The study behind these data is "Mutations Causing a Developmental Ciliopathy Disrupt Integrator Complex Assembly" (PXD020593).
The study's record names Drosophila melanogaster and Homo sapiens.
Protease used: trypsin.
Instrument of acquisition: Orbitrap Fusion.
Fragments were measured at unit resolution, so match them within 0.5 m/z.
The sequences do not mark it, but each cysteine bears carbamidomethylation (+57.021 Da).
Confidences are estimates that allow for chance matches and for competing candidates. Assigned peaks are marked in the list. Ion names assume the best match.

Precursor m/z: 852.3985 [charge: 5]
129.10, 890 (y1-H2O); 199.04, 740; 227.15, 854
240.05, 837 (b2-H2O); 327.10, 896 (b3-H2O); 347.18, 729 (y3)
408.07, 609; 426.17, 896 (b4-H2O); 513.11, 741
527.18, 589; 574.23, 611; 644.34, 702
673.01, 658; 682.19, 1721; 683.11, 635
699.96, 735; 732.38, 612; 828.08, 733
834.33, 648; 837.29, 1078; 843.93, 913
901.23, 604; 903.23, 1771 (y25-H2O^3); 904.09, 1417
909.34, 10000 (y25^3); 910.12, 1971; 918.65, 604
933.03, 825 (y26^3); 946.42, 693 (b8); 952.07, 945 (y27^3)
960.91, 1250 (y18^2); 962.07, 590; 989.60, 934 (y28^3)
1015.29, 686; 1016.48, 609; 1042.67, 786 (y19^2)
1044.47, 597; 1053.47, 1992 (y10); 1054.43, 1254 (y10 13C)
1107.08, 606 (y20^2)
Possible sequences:
1. EQSVCLDNSMQLGAPENGDEYSDAESLHKPPKPTADSIK | highly likely, 90%
Calculated mass: 4256.9478 Da; Precursor mass error: +2.0 ppm; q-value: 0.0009; From protein: LD24355p (Dmel\CG3163, Q9W1C8); Residues: 112-150; Species: Drosophila melanogaster; Observed mass: 4256.956 Da; Residues whose order the peaks leave open: E1-N8, S9-Q11, P15-D19, S22-K29, P30-D36, S37-K39